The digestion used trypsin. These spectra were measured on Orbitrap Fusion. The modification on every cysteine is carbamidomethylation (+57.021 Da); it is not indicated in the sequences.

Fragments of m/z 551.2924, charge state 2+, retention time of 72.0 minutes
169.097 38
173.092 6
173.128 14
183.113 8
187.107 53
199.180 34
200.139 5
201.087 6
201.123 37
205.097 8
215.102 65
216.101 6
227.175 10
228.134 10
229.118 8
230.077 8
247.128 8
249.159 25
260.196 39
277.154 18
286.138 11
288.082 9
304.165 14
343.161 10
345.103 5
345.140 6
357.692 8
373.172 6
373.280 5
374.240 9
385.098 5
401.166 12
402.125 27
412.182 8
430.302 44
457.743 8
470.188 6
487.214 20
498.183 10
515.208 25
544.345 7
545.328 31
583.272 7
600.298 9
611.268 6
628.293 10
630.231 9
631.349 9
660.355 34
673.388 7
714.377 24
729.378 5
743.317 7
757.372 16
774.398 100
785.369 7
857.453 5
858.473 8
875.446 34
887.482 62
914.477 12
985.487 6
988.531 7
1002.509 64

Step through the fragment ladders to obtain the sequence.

For precursor m/z 551.2924 and charge 2+: neutral mass 1100.570 Da.

The y-ion series, read from the C-terminus, with a start of 19.018 (water plus a proton):
y2 260.196: +241.178 = a gap consistent with K + L/I
y3 373.280: +113.084 = L/I
y4 430.302: +57.022 = G
y5 545.328: +115.026 = D
y6 660.355: +115.027 = D
y7 774.398: +114.043 = N
y8 887.482: +113.084 = L/I
y9 1002.509: +115.027 = D
Final y -> MH+: 99.07 = V

From these steps alone: VDLNDDGL[241.178]. Read L as L or I.

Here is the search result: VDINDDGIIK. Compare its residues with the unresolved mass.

IK weighs 241.179, for the gap of 241.178.
Total: 1100.571 Da calculated, 1100.570 Da from the precursor.

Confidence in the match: 99%
Assigned peaks: 774.398 is y7, 215.102 is b2, 1002.509 is y9, 887.482 is y8, 187.107 is a2, 430.302 is y4, 260.196 is y2, 201.123 is int(DI-CO), 660.355 is y6, 545.328 is y5, 402.125 is int(NDDG), 757.372 is y7-NH3, 401.166 is int(DDGI), 286.138 is int(DGI), 228.134 is int(IN), 343.161 is int(DIN), 288.082 is int(DDG), 229.118 is int(DI), 230.077 is int(ND), 985.487 is y9-NH3, 200.139 is int(IN-CO), 345.103 is int(NDD), 373.280 is y3
Looks chimeric with: ILSDEGINIK/2 at m/z 551.31, with 227.175 is b2, 374.240 is y3, 544.345 is y5, 673.388 is y6, 875.446 is y8, 988.531 is y9